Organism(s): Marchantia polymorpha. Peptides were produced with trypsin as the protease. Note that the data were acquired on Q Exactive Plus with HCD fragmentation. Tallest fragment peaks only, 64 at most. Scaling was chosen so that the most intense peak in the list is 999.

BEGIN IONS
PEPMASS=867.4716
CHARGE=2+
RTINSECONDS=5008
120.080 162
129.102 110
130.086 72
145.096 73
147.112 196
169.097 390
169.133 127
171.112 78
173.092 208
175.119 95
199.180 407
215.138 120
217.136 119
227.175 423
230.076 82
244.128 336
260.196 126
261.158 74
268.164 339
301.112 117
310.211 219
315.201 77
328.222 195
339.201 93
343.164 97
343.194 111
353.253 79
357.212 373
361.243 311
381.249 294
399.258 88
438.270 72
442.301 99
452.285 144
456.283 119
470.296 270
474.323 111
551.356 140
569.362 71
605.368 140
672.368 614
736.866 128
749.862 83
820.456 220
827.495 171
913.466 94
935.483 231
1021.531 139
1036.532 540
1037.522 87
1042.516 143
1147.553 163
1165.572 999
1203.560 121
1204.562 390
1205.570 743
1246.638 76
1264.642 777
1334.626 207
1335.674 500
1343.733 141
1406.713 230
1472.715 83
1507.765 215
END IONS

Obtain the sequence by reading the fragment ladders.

The uncharged mass of the precursor at m/z 867.4716 (2+) is 1732.929 Da.

y-ion ladder, read starting at the C-terminus, from H2O plus a proton (19.018):
y1 147.112: +128.094 = K
y2 260.196: +113.084 = L/I
y3 361.243: +101.047 = T
y4 474.323: +113.080 = L/I
y5 605.368: +131.045 = M
y7 820.456: +215.088 = a gap consistent with N + T, or Q + S
y8 935.483: +115.027 = D
y9 1036.532: +101.049 = T
y10 1165.572: +129.040 = E
y11 1264.642: +99.070 = V
y12 1335.674: +71.032 = A
y13 1406.713: +71.039 = A
y14 1507.765: +101.052 = T
Delta (MH+ - last y): 226.17 = a mass that would fit L/I + L/I

Start at 1.007 (a proton) and follow the b series from the N-terminus:
b2 227.175: +226.168 = a mass that would fit L/I + L/I
b3 328.222: +101.047 = T
b4 399.258: +71.036 = A
b5 470.296: +71.038 = A
b6 569.362: +99.066 = V

That gives [gap 226.168]TAAVETD[gap 215.088]MLTLK; these steps do not settle the rest. L stands for leucine or isoleucine, which have the same mass.

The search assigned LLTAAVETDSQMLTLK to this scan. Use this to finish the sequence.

- LL: calculated 226.168, observed 226.168
- SQ: calculated 215.091, observed 215.088
The whole peptide comes to 1732.928 Da, against 1732.929 measured.

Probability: 0.99
Peak assignments: [(129.102, "y1-18"), (130.086, "y1-17"), (145.096, "int. TA-28"), (147.112, "y1"), (171.112, "int. AV"), (173.092, "int. TA"), (199.180, "a2"), (215.138, "int. LT"), (227.175, "b2"), (244.128, "int. TAA"), (260.196, "y2"), (310.211, "b3-18"), (328.222, "b3"), (343.194, "int. TAAV"), (357.212, "int. LTAA"), (361.243, "y3"), (381.249, "b4-18"), (399.258, "b4"), (442.301, "a5"), (452.285, "b5-18"), (470.296, "b5"), (474.323, "y4"), (551.356, "b6-18"), (569.362, "b6"), (605.368, "y5"), (820.456, "y7"), (935.483, "y8"), (1036.532, "y9"), (1147.553, "y10-18"), (1165.572, "y10"), (1246.638, "y11-18"), (1264.642, "y11"), (1335.674, "y12"), (1406.713, "y13"), (1507.765, "y14")]